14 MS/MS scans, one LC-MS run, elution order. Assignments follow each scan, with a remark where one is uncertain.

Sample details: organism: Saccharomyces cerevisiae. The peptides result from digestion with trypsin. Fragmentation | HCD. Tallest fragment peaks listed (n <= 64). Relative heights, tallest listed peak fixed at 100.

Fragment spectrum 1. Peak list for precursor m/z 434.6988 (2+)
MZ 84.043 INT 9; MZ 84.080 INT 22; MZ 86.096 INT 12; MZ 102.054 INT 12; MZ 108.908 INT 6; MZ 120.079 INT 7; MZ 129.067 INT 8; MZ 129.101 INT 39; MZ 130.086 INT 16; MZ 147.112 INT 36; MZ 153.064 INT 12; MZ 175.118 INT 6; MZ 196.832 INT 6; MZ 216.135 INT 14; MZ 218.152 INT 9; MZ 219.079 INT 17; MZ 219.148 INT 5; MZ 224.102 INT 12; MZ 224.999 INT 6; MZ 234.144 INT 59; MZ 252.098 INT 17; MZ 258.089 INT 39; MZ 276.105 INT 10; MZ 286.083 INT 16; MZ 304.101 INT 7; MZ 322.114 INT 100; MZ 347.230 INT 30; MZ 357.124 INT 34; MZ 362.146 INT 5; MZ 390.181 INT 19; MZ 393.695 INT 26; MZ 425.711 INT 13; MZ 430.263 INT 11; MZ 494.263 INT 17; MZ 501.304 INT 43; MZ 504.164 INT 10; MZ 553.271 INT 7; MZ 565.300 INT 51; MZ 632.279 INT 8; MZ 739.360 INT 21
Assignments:
y1	147.112
y2	234.144
y3	347.230
y4	494.263
y5	565.300
y6	739.360
b2	304.101
y1-H2O	129.101
y1-NH3	130.086
y2-H2O	216.135
y4-CH4SO	430.263
y5-CH4SO	501.304
b2-H2O	286.083
b3-H2O	357.124
b4-H2O	504.164
a1	102.054
a2	276.105
internal AM[+15.9949]	219.079
Imm-E-H2O	84.043
Imm-K-NH3	84.080
Imm-L/I	86.096
ID: EC[+71.0371]AM[+15.9949]ISK - fairly confident

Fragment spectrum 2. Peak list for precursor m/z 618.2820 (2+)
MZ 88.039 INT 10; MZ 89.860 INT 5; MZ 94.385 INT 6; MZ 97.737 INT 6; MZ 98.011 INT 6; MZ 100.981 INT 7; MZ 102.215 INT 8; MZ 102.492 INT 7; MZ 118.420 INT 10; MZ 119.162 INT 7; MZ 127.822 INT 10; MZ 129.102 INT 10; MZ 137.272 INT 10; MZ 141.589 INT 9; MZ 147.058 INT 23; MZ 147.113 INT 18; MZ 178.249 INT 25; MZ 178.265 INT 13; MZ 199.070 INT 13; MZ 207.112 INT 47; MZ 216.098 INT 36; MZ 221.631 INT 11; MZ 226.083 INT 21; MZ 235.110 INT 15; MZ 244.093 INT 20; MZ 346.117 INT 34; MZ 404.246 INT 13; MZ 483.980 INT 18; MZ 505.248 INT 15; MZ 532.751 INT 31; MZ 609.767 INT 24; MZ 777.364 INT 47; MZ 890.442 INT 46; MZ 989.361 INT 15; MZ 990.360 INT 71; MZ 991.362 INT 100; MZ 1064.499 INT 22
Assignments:
y1	147.113
y3	404.246
y6	777.364
y7	890.442
y8	1064.499
y8++	532.751
b3	346.117
y1-H2O	129.102
p-NH3++	609.767
Imm-D	88.039
ID: GNC[+71.0371]LEEDKEK - fairly confident

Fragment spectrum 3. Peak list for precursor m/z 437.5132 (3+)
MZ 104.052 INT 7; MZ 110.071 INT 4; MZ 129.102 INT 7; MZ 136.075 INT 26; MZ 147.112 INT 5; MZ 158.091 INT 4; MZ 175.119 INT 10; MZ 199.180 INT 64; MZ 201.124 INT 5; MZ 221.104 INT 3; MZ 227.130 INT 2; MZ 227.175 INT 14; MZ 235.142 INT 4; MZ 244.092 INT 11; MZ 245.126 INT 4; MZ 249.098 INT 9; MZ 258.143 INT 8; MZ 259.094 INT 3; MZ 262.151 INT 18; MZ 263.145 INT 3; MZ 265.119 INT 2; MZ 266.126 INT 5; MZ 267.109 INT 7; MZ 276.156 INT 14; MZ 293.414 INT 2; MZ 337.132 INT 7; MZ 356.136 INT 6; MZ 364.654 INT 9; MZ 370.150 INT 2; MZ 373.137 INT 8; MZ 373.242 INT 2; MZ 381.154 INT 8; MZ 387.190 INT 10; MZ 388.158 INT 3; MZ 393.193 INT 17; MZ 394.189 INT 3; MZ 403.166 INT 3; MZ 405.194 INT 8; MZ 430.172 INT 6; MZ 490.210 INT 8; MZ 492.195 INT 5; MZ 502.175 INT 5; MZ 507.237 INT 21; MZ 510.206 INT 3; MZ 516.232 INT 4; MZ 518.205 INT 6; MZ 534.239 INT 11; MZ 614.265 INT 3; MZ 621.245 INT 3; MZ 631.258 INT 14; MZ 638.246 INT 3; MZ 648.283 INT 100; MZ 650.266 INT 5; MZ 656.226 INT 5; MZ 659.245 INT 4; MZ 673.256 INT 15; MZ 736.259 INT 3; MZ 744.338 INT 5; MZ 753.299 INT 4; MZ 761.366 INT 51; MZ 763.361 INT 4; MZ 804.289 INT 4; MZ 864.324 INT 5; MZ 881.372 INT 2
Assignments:
y1	175.119
y2	262.151
y3	393.193
y4	507.237
y6	753.299
b3	430.172
b5	673.256
b5++	337.132
b6	804.289
y1-NH3	158.091
y2-NH3	245.126
y4-NH3	490.210
y5-NH3	621.245
y7-NH3	864.324
b5-NH3	656.226
a2	265.119
internal HQD	381.154
Imm-M	104.052
Imm-H	110.071
Imm-Y	136.075
ID: YEHQDMNMSR - confident
Order not fixed by the main ion series: Y1-H3

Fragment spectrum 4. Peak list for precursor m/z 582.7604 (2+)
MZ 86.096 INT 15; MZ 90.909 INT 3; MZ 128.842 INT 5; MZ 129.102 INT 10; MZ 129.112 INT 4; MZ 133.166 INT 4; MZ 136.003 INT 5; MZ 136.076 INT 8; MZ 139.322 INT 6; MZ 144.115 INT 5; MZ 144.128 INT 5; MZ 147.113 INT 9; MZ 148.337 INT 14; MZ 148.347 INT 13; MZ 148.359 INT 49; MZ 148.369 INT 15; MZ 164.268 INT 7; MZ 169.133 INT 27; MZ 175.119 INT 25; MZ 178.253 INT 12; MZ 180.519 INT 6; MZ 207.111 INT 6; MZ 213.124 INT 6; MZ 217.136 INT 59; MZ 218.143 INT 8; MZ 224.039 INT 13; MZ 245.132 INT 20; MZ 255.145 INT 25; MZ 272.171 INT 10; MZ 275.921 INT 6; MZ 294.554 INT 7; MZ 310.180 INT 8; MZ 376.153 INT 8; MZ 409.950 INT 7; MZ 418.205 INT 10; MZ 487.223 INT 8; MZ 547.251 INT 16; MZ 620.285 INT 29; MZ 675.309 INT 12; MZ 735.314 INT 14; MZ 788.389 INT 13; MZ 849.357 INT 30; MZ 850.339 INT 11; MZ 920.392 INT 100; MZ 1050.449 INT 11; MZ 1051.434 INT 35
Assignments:
y1	175.119
y5	620.285
y6	735.314
y7	849.357
y8	920.392
y9	1051.434
b2	245.132
a2	217.136
Imm-L/I	86.096
ID: IMANDGC[+71.0371]VDR - fairly confident

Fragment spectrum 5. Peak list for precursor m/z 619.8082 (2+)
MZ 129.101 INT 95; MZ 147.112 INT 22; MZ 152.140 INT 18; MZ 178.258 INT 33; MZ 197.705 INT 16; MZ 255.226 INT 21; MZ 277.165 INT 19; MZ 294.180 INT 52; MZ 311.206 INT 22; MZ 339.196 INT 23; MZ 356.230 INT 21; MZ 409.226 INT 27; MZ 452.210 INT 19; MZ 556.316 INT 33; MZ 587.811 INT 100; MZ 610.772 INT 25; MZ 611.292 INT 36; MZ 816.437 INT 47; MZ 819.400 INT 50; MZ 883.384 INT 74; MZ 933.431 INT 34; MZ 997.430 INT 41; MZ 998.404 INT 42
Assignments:
y1	147.112
y2	294.180
y7	883.384
y8	997.430
b3	356.230
y1-H2O	129.101
y8-CH4SO	933.431
p-CH4SO++	587.811
p-NH3++	611.292
ID: KLNPM(ox)ESEFK - fairly confident
Order not fixed by the main ion series: K1-L2, P4-E8

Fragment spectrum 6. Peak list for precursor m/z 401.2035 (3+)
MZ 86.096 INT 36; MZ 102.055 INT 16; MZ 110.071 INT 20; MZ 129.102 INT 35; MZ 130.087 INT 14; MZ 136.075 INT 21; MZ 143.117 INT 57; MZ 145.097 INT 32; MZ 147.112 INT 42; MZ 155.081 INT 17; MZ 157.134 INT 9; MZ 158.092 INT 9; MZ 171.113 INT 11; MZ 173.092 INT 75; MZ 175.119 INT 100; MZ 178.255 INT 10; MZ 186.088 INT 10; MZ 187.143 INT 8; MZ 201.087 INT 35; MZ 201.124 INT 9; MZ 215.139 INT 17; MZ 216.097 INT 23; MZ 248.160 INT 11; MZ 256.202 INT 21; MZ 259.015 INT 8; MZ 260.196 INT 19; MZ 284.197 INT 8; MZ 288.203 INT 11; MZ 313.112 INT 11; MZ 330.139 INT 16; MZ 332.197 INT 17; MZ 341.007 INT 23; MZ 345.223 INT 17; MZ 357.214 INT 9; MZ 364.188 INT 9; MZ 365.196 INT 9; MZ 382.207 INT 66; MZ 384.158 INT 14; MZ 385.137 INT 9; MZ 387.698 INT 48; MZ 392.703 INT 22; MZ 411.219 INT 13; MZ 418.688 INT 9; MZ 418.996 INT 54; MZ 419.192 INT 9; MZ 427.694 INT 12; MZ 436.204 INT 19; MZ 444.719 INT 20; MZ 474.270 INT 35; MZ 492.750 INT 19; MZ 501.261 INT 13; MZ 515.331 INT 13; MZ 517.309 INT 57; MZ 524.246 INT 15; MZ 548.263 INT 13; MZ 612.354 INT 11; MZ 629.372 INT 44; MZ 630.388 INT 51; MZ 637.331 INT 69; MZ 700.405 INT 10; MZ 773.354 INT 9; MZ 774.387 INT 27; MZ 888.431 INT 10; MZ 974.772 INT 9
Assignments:
y1	175.119
y3	345.223
y4	474.270
y5	637.331
y6	774.387
y6++	387.698
y7	888.431
y7++	444.719
y8++	501.261
b2	201.087
y1-NH3	158.092
y7-NH3++	436.204
y8-NH3++	492.750
a2	173.092
Imm-L/I	86.096
Imm-E	102.055
Imm-H	110.071
Imm-Y	136.075
ID: AELNHYEAVR - confident
Order not fixed by the main ion series: A1-E2, A8-V9

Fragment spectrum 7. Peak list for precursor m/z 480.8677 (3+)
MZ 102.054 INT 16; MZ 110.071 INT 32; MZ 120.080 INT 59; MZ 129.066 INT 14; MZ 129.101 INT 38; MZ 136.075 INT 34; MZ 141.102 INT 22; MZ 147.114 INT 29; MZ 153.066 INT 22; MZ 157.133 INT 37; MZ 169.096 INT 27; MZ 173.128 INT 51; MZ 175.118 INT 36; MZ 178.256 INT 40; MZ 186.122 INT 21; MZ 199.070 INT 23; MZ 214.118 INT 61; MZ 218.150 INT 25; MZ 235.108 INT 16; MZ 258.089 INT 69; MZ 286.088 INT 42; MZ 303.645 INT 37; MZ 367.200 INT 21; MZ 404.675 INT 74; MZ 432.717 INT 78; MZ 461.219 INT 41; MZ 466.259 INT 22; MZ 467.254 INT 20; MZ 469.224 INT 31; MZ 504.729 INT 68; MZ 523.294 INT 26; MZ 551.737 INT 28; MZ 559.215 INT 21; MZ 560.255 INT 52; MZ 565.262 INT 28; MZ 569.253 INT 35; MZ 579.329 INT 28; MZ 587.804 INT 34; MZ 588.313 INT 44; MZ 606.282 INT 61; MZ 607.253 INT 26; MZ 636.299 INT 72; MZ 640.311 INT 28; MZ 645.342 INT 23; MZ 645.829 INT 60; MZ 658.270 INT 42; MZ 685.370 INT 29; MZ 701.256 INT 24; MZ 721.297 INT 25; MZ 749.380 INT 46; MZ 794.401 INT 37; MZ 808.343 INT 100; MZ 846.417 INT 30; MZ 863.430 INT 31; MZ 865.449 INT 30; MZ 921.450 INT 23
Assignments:
y1	175.118
y3	469.224
y4	606.282
y4++	303.645
y6	808.343
y6++	404.675
y7++	461.219
y8++	504.729
y9++	569.253
y9-H2O++	560.255
b2-H2O	286.088
a1	102.054
Imm-H	110.071
Imm-Y	136.075
ID: EC[+71.0371]ESISDHMYR - fairly confident

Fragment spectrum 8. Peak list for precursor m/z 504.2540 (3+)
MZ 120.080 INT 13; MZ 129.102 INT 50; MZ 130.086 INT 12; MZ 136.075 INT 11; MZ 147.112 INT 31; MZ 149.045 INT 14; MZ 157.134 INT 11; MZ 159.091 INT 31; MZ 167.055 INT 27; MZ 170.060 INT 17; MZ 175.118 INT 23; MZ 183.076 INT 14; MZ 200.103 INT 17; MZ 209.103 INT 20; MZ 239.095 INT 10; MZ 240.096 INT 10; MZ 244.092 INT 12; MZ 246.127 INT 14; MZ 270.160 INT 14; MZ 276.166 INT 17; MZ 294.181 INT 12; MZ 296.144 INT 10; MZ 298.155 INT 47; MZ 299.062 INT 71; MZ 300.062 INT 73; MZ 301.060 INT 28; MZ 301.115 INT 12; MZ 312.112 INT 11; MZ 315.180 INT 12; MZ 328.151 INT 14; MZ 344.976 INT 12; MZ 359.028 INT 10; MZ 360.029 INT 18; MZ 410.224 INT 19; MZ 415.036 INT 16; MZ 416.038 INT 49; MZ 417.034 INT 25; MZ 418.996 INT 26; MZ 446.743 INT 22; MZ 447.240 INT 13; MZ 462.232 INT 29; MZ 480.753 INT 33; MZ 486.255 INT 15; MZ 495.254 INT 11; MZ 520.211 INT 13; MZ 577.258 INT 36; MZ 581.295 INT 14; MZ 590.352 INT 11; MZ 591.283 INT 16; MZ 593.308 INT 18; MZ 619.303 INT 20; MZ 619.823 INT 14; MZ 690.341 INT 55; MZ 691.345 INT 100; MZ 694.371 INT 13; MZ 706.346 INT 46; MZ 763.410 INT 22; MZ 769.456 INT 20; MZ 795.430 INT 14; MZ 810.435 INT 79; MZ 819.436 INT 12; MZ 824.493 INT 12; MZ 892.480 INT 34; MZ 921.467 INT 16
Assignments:
y1	147.112
y2	294.181
y5	581.295
y6	694.371
y7	795.430
y8	892.480
y8++	446.743
y12++	706.346
y1-H2O	129.102
y1-NH3	130.086
a2	246.127
Imm-F	120.080
ID: VC[+71.0371]HAHPTLSEAFK - fairly confident

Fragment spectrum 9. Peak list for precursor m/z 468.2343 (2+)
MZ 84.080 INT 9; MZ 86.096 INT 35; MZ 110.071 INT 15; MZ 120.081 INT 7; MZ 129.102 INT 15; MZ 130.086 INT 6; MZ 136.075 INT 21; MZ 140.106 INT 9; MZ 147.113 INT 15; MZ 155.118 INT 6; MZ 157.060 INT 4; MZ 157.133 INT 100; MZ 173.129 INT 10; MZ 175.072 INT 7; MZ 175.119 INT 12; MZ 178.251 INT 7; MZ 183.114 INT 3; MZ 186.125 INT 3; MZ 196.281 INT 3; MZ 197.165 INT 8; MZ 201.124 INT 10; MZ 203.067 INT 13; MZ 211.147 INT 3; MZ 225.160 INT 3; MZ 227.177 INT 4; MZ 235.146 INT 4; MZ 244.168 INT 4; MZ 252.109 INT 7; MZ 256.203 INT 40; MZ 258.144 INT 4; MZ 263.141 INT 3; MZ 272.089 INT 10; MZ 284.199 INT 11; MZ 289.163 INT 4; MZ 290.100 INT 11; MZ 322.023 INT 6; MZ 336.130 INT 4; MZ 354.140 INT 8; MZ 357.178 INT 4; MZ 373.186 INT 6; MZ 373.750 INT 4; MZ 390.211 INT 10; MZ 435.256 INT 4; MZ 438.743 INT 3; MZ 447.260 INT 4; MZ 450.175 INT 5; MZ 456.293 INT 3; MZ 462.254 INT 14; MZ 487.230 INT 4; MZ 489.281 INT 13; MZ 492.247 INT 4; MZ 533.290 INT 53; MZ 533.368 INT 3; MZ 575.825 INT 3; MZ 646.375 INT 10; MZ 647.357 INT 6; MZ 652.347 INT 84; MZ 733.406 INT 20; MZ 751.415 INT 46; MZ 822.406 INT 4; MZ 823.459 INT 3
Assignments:
y1	175.119
y3	462.254
y4	533.290
y5	646.375
y6	733.406
b2	203.067
b3	290.100
b3-H2O	272.089
a2	175.072
Imm-L/I	86.096
ID: SDSIALC[+71.0371]R - fairly confident

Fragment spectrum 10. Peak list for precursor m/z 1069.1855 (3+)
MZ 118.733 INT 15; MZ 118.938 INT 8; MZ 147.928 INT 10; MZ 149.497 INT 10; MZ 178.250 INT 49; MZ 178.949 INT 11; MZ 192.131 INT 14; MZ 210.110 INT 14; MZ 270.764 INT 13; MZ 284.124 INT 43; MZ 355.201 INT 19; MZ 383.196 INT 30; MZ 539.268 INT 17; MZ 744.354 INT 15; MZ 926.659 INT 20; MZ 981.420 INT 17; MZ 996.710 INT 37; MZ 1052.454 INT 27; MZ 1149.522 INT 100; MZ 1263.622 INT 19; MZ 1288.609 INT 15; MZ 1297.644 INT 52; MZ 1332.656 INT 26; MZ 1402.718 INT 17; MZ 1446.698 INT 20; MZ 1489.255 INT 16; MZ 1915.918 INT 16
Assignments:
y9	981.420
y10	1052.454
y11	1149.522
y14	1446.698
y25++	1297.644
y25-H2O++	1288.609
internal PGE	284.124
ID: ASAPGEVPQIAVSNHGDEAIIPASAYSDSSHK - tentative

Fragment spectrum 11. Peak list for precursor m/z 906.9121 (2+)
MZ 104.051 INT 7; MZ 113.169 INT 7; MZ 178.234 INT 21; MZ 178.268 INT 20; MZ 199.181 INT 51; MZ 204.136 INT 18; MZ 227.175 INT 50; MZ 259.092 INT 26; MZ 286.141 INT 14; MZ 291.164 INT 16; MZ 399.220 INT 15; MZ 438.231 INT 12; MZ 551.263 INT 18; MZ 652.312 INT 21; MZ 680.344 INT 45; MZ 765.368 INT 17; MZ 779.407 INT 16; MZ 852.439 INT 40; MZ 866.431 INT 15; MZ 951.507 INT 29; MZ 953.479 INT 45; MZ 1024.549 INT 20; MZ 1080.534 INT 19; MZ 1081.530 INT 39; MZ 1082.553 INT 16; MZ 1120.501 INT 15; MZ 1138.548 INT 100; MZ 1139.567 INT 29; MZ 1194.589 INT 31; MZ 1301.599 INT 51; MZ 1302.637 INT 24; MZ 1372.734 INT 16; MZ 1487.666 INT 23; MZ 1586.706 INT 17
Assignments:
y4	551.263
y5	652.312
y7	852.439
y8	951.507
y9	1080.534
y10	1194.589
b2	259.092
Imm-M	104.051
ID: EEMTQNEVSITC[+71.0371]MVK - fairly confident

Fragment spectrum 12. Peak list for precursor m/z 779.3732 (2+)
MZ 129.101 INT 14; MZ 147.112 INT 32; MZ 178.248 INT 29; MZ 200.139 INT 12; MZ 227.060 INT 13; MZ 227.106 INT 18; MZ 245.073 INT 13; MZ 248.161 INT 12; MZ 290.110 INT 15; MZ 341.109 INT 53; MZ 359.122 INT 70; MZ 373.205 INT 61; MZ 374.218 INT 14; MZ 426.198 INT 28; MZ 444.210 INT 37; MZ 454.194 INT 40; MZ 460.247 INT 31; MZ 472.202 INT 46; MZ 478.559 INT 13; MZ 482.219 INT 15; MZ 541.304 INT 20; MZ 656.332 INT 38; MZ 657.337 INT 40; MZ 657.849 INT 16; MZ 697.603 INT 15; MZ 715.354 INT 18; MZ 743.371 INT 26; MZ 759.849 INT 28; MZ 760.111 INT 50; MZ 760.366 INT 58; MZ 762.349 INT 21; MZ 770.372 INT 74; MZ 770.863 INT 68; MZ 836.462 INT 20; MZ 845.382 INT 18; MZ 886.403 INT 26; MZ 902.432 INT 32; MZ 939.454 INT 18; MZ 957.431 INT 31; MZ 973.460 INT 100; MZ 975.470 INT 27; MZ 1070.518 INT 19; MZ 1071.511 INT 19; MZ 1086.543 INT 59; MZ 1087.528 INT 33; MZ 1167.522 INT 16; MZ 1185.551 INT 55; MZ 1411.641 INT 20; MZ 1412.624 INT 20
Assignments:
y1	147.112
y3	373.205
y9	1086.543
b5	472.202
b10	1071.511
b11	1185.551
b13	1411.641
y1-H2O	129.101
b5-H2O	454.194
b11-H2O	1167.522
a5	444.210
p-H2O++	770.372
p-NH3++	770.863
ID: SPTEGEKDNLNPEK - leaning; SPTGEEKDNLNPEK - doubtful
The peaks leave doubt about the order of one residue pair.

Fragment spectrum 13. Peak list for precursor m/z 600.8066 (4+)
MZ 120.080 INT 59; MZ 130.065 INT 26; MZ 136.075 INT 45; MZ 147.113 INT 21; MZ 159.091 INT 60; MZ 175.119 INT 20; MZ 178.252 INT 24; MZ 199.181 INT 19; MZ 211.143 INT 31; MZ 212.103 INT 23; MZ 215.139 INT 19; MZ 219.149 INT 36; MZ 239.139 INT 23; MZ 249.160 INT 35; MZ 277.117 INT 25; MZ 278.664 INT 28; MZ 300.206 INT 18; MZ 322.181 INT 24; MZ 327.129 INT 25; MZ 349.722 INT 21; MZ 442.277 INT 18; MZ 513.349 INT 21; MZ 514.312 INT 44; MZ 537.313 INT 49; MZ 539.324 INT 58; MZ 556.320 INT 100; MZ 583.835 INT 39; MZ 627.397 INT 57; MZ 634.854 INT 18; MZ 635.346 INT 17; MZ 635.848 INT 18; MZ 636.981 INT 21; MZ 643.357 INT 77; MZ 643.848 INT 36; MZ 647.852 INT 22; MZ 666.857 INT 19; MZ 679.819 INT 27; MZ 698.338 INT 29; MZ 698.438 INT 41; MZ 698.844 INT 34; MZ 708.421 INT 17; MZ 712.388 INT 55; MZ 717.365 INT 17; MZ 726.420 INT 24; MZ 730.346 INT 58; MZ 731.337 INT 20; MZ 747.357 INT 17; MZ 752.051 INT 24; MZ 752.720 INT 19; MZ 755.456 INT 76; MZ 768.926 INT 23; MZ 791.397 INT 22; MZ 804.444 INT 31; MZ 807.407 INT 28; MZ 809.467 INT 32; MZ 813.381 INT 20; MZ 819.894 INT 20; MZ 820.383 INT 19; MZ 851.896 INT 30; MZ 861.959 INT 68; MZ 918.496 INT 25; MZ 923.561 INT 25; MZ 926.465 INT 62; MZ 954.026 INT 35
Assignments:
y1	175.119
y5	556.320
y5++	278.664
y7	726.420
y12++	679.819
y13++	730.346
y15++	851.896
b4	514.312
b5	627.397
b6	698.438
b6++	349.722
b7	755.456
y8-CH4SO	809.467
y15-CH4SO++	819.894
Imm-F	120.080
Imm-W	159.091
ID: IRPFLAGWTNM(ox)SHM(ox)GLPQGVR - fairly confident
Order not fixed by the main ion series: I1-F4, N10-M14, G15-L16, P17-V20

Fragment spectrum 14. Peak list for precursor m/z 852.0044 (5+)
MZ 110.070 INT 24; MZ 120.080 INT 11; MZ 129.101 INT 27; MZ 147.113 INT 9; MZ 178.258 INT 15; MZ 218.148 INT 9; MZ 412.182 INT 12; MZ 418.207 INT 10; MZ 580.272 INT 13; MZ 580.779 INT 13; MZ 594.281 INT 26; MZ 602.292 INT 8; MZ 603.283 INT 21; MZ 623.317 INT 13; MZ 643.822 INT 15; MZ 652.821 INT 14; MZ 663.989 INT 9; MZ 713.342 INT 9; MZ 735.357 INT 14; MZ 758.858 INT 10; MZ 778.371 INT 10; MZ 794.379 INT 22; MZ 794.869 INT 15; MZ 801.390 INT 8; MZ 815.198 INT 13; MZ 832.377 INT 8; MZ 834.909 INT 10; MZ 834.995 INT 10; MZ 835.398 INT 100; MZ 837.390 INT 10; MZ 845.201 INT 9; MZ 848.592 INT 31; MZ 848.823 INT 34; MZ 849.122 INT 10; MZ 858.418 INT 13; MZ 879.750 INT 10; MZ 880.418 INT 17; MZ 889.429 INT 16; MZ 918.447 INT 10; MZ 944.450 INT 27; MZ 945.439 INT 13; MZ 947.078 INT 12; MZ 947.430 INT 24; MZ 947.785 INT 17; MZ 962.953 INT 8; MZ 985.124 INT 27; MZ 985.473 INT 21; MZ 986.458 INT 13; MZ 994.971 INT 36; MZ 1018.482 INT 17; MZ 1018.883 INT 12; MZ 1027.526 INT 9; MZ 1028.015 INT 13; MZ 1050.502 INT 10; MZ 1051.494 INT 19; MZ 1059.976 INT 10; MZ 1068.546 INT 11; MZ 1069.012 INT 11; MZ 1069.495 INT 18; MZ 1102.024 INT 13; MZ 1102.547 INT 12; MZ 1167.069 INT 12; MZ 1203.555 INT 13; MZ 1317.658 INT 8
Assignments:
y1	147.113
y2	218.148
y5	623.317
y7	835.398
y7++	418.207
y11	1203.555
y14++	758.858
y15++	794.379
y16++	858.418
y18++	944.450
y19++	994.971
y20++	1051.494
y21++	1102.024
y25+++	879.750
b10++	603.283
b11++	652.821
b16++	889.429
b17++	962.953
b28+++	1018.482
y1-H2O	129.101
y19-NH3++	986.458
b4-H2O	412.182
b9-H2O	1050.502
b10-H2O++	594.281
b11-H2O++	643.822
b14-H2O++	801.390
b16-H2O++	880.418
b19-H2O++	1069.012
b19-NH3++	1069.495
p-NH3^5	848.592
Imm-H	110.070
Imm-F	120.080
ID: EGKDTYVQFHVLSDTGFETLTGDKAAELSGSHPDYNQAK - fairly confident
Order not fixed by the main ion series: E1-H10, L12-D14, T15-G16, G22-D23, A26-L28, S29-H32, P33-D34, Y35-Q37